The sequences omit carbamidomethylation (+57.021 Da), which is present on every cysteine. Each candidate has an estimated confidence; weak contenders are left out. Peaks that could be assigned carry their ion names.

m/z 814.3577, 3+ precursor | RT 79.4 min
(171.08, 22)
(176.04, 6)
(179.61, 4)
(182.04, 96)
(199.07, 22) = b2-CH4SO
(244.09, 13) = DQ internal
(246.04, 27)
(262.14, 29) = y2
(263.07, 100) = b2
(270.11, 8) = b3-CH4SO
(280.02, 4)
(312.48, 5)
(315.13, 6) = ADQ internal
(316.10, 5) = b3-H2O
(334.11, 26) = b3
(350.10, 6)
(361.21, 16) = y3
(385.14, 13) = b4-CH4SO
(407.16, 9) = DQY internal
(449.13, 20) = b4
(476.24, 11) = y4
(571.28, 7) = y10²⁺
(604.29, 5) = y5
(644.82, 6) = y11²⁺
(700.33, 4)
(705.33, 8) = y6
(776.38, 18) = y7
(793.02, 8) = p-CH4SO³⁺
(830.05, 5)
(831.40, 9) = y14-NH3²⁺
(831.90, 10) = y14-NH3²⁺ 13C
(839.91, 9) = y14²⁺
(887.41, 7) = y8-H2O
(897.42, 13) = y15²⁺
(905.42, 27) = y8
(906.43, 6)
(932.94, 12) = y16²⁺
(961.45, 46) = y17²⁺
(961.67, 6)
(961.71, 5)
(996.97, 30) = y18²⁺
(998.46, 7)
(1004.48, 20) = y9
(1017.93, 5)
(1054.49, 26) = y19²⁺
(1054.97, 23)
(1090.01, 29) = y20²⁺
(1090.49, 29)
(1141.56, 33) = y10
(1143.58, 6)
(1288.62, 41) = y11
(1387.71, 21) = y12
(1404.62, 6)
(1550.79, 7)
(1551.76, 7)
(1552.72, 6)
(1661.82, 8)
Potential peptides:
- DM(ox)ADAGADQYVFHVEATQDVDK 99%
Mods: oxidation on M2 | Chemical formula: C103H153N27O40S | Monoisotopic mass: 2440.0489 Da | Mass error: +1.0 ppm | Intensity explained: 69% | Cleavages seen: 18 of 21 | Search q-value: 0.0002 | Protein's organism: Ramazzottius varieornatus | Precursor neutral mass: 2440.051 Da

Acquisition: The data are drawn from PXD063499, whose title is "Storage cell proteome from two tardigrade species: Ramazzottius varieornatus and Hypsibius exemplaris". The study's record names Ramazzottius varieornatus and Hypsibius exemplaris. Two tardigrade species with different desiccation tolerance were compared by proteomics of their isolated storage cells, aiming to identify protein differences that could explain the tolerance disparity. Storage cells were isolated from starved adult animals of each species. Sample details: material: storage cells; treatment: starved 48 h. Cleaved with trypsin. The peptide ions were fragmented by HCD; the mass spectrometer was Orbitrap Exploris 480.